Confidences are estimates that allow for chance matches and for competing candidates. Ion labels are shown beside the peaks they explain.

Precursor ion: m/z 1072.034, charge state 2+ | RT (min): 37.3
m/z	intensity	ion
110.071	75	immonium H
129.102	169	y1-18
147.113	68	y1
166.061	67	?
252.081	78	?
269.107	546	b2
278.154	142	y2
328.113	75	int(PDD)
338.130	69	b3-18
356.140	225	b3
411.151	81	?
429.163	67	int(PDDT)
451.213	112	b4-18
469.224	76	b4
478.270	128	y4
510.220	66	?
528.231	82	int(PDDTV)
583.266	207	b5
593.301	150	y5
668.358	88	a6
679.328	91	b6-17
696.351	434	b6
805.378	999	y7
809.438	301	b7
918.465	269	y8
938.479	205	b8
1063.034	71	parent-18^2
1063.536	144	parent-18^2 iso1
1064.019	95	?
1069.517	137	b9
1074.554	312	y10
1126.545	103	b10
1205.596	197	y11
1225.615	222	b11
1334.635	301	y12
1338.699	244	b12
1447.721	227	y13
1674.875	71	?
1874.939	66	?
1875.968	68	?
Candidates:
- MHSLNLIEMGVIPDDTVMK (secure, 99%)
Calculated monoisotopic mass: 2142.0523 Da
Matched intensity: 92%
Bonds covered: 15 of 18
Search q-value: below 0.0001
Neutral mass: 2142.053 Da
Order not shown by the fragments: M1-H2, P13-D14, T16-V17

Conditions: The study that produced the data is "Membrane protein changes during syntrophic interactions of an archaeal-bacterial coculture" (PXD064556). The study's record names Nitratidesulfovibrio vulgaris str. Hildenborough and Methanococcus maripaludis S2. The study examines how membrane proteins change when the methanogenic archaeon Methanococcus maripaludis grows in syntrophic coculture with the bacterium Desulfovibrio vulgaris. Monocultures of each partner and cocultures were grown anaerobically in CCMA medium to stationary phase, in 5 biological replicates each, and analysed by label-free proteomics. Recorded for this sample: treatment: monoculture; material: whole cells; medium: CCMA medium, anaerobic, 37 °C; time: stationary phase. Proteolytic enzyme: trypsin. The measurements used Orbitrap Exploris 480 as the mass spectrometer and HCD for fragmentation.